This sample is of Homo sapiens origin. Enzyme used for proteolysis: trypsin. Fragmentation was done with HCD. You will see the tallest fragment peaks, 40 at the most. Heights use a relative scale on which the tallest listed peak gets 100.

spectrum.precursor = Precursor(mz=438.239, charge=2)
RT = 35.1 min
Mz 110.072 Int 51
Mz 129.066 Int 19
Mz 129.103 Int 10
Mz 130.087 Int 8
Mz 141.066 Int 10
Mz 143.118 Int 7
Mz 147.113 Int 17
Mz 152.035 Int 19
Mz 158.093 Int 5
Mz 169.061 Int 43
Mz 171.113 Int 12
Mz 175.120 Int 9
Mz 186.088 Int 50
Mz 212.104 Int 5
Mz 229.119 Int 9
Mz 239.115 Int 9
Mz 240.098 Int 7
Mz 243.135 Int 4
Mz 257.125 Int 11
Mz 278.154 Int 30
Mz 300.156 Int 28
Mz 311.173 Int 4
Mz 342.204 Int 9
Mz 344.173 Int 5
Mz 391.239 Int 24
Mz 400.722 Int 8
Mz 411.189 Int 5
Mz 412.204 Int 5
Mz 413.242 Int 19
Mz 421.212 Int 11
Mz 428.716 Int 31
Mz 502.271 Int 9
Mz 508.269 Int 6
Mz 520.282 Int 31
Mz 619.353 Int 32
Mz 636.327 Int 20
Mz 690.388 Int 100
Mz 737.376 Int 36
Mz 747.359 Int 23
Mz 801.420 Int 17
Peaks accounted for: 129.103 (y1-H2O), 130.087 (y1-NH3), 143.118 (int AV-CO), 147.113 (y1), 158.093 (a2), 169.061 (b2-NH3), 171.113 (int AV), 186.088 (b2), 229.119 (int VE), 239.115 (b3-H2O), 240.098 (b3-NH3), 243.135 (int EL), 257.125 (b3), 278.154 (y2), 300.156 (int AVE), 342.204 (int VEL), 391.239 (y3), 400.722 (y7-H2O 2+), 413.242 (int AVEL), 502.271 (y4-H2O), 520.282 (y4), 619.353 (y5), 690.388 (y6), 801.420 (y7-NH3)
Peptide candidates:
  GQAVELMK, probability 99%
Molecular formula: C37H66N10O12S
Explained intensity: 66%
From protein: Protein phosphatase 1E (PPM1E, Q8WY54)
Location: 358-365
Species: Homo sapiens
Neutral mass: 874.463 Da
Residues the ladder does not order: G1-Q2